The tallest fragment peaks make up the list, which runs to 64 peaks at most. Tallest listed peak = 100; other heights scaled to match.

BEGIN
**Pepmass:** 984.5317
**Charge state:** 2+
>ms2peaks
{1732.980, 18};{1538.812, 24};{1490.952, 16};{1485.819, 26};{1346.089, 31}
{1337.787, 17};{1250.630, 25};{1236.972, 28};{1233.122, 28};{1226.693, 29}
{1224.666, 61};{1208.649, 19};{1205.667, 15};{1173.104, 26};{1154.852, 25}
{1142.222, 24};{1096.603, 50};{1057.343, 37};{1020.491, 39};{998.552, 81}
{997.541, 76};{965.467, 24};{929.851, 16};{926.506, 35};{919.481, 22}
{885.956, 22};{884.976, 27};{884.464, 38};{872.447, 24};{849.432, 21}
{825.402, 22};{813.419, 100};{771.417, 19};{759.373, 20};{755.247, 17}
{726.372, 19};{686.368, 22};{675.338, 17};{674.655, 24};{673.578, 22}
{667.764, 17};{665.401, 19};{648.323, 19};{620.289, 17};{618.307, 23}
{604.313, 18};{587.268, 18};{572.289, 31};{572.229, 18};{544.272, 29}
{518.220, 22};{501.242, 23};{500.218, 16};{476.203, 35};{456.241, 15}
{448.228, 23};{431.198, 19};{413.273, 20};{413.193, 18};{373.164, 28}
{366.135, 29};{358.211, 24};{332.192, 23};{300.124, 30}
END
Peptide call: LSPDAFIQVALQLAYYR (99%)
Mods: none; Formula: C93H142N22O25; Calculated mass: 1967.0516 Da; Error: -1.4 ppm; Share of listed intensity explained: 33%; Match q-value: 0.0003; Protein match: Carnitine O-acetyltransferase (Crat, P47934); Precursor neutral mass: 1967.049 Da; Stretches of unproven order: L1-S2, P3-I7, Q12-A14, Y15-R17
Peaks accounted for: {"813.42": "y6", "998.55": "y8 M+1", "997.54": "y8", "1224.67": "y10", "1096.60": "y9", "884.46": "y15 2+", "926.51": "y7", "544.27": "internal PDAFI", "872.45": "b8", "1538.81": "y13-NH3", "501.24": "y3", "919.48": "y16-NH3 2+", "726.37": "b7-H2O"}

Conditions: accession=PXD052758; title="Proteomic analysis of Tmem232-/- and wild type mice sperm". The sample comes from Mus musculus. Conditions of this sample: material: sperm from caudal epididymis; time: 8 weeks old; multiplexed genotypes: Tmem232 knockout and wild type. The sample was digested using trypsin. For these measurements the instrument was timsTOF Pro. Where isotope peaks gave a fragment's charge, it was converted to its singly charged m/z.